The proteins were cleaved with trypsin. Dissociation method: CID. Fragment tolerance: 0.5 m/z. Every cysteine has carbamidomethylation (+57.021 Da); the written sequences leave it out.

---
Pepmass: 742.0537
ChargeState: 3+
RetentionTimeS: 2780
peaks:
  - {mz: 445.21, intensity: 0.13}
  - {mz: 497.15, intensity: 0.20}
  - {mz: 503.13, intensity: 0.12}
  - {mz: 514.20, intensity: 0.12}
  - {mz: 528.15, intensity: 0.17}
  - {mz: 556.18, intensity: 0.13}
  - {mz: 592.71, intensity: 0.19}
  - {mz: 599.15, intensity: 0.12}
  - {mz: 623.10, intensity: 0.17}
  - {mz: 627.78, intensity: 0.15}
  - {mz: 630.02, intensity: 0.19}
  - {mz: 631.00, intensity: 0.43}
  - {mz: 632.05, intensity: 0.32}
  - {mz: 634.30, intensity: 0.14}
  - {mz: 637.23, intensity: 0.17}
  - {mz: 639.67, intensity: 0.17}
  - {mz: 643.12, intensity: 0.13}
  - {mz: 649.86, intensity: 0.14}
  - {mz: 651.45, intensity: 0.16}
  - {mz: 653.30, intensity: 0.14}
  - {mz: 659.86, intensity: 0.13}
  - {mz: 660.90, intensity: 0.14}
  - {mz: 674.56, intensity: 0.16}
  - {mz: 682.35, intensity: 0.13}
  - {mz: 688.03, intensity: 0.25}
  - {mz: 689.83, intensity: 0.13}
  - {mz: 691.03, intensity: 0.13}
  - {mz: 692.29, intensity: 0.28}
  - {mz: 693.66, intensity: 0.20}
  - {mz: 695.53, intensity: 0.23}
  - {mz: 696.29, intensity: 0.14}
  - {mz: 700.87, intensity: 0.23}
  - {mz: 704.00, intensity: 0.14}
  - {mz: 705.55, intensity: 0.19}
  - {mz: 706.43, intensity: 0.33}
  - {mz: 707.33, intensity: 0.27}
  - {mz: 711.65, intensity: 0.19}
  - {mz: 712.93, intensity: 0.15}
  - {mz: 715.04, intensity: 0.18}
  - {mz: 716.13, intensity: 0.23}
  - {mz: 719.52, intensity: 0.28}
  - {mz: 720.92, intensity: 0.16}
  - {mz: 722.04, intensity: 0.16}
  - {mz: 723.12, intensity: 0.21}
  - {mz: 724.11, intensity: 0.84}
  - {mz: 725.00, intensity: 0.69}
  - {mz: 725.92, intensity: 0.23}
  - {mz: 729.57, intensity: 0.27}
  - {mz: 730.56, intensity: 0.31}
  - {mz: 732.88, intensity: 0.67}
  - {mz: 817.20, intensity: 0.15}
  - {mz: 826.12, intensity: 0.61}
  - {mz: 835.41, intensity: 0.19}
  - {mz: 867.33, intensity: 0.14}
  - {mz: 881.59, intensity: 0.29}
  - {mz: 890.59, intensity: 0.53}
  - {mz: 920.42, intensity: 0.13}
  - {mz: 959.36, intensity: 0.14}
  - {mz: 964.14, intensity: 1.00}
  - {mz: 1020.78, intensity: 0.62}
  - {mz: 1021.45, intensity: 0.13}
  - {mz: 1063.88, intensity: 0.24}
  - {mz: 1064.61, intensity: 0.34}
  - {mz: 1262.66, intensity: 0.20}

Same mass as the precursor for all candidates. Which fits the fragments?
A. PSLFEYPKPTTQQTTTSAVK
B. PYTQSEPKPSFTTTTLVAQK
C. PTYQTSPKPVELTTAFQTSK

Which one? A, PSLFEYPKPTTQQTTTSAVK.

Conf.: near certain, 99%
Peak assignments:
  445.21 b4
  556.18 b5-18
  695.53 b12^2
  826.12 y15^2
  835.41 y8
  890.59 y16^2
  964.14 y17^2
  1020.78 y18^2
  1064.61 y10
  1262.66 y12